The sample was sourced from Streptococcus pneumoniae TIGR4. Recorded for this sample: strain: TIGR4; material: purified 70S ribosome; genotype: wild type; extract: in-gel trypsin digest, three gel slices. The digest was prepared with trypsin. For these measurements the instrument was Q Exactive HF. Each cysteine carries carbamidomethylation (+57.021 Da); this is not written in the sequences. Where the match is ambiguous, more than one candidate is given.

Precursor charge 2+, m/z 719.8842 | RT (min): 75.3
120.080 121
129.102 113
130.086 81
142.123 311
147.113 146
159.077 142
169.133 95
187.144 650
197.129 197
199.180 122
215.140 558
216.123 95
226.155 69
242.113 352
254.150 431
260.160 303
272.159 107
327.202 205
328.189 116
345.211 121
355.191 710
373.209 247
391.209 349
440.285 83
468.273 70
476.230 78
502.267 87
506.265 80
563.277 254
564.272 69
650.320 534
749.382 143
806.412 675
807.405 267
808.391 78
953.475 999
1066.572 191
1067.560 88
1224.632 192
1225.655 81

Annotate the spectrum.
147.113 [y1 +K], 506.265 [y4 +DML], 563.277 [y5 +G], 650.320 [y6 +S], 749.382 [y7 +V], 806.412 [y8 +G], 953.475 [y9 +F], 1066.572 [y10 +I], 1224.632 [y12 +GT], 215.140 [b2 +IT], 272.159 [b3 +G], 373.209 [b4 +T], 129.102 [y1-H2O], 130.086 [y1-NH3], 197.129 [b2-H2O], 254.150 [b3-H2O], 187.144 [a2], 159.077 [TG internal], 120.080 [imm. F]

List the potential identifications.
ITGTIFGVSGDMLK
Confidence in the match: 0.99

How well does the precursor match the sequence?
By calculation the m/z is 719.8842, which means an error of +0.1 ppm.

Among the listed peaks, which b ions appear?
b2, b3 and b4.

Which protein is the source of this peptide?
PTS system glucose-specific EIICBA component (exp5, P35595), residues 103 to 116.

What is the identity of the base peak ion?
Peak m/z 953.475 -> y9: the last 9 residues (FGVSGDMLK), charge 1+.